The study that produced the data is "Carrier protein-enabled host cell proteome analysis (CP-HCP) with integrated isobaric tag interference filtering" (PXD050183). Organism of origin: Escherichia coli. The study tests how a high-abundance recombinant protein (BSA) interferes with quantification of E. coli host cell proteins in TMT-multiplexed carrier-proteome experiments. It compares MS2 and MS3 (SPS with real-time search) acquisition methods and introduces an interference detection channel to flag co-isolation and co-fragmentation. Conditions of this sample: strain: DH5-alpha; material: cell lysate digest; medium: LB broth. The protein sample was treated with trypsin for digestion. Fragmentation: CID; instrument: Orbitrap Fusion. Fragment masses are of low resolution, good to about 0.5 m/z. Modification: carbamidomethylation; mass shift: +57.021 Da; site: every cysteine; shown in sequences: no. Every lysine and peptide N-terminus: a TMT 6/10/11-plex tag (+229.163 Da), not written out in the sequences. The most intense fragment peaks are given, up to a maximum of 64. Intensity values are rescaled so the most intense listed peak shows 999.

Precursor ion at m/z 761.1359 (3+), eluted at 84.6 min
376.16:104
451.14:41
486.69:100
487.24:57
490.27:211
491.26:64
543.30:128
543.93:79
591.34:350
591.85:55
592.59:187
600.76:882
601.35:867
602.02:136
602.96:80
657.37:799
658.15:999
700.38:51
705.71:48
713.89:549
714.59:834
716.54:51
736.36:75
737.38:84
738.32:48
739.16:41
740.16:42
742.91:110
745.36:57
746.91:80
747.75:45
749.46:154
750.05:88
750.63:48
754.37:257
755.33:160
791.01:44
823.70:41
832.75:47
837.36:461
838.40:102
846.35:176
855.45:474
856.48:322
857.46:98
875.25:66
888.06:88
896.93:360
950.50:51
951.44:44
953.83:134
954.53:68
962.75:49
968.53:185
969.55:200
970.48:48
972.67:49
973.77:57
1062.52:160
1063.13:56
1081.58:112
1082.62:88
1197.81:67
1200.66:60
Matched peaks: y1 = 376.16, b5^2 = 486.69, y2 = 490.27, y2+i = 491.26, b6^2 = 543.30, y3 = 591.34, b7-H2O^2 = 591.85, b7^2 = 600.76, b8^2 = 657.37, b9^2 = 713.89, y4-H2O = 736.36, y4-NH3 = 737.38, y4-NH3+i = 738.32, y4 = 754.37, y4+i = 755.33, b11^2 = 846.35, y5 = 855.45, y5+i = 856.48, b12^2 = 896.93, y6-H2O = 950.50, b13^2 = 953.83, b5-H2O = 954.53, y6 = 968.53, b5 = 972.67, y7 = 1081.58, y7+i = 1082.62, b7 = 1200.66
Hits:
* KVSQALDILTYTNK | secure
Molecular formula: C95[13C]12H180N21[15N]3O29 | Theoretical neutral mass: 2280.3662 Da | Mass error: +8.6 ppm | Explained intensity: 51% | Backbone bonds with an ion: 9 of 13 | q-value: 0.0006 | Protein: Large ribosomal subunit protein uL22 (rplV, P61177) | Position in protein: 28-41 | Precursor neutral mass: 2280.386 Da | Residues whose order the peaks leave open: K1-A5